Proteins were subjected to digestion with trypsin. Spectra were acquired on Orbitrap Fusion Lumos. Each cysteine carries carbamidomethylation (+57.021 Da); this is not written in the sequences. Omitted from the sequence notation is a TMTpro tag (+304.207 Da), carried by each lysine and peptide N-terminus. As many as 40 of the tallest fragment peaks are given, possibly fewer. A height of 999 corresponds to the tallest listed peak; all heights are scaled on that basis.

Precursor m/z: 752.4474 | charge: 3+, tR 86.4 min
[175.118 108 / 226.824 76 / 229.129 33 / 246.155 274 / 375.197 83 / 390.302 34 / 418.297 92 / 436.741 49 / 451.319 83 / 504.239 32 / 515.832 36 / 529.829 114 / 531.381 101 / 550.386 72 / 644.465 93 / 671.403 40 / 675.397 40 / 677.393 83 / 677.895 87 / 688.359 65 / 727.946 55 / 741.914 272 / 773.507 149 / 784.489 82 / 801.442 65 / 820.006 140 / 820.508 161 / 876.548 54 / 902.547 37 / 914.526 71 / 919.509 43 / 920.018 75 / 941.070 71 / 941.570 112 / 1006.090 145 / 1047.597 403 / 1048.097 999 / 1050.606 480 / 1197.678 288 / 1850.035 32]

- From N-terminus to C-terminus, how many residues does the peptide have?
  A total of 17 residues.

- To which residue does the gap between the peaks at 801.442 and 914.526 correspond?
  The gap comes to 113.084. The residue that fits is leucine or isoleucine (L/I), residue mass 113.084.

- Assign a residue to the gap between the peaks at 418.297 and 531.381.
  Here the gap is 113.084, a match for leucine or isoleucine (L/I) with its residue mass of 113.084.

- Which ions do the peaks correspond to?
  175.118 is y_1 +R, 246.155 is y_2 +A, 375.197 is y_3 +E, 504.239 is y_4 +E, 688.359 is y_6 +AI, 801.442 is y_7 +L, 914.526 is y_8 +I, 1197.678 is y_11 +PSV, 677.393 is y_12^2+ +R, 741.914 is y_13^2+ +E, 418.297 is b_1 +L, 531.381 is b_2 +L, 644.465 is b_3 +L, 773.507 is b_4 +E, 902.547 is b_5 +E, 529.829 is b_6^2+ +R, 671.403 is b_9^2+ +PSV, 727.946 is b_10^2+ +I, 784.489 is b_11^2+ +L, 820.006 is b_12^2+ +A, 876.548 is b_13^2+ +I, 941.070 is b_14^2+ +E, 229.129 is y_2-NH3, 390.302 is a_1, 677.895 is y_12^2+ iso1, 820.508 is b_12^2+ iso1, 941.570 is b_14^2+ iso1

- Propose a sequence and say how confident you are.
    LLLEERPSVILAIEEAR (confidence 99%)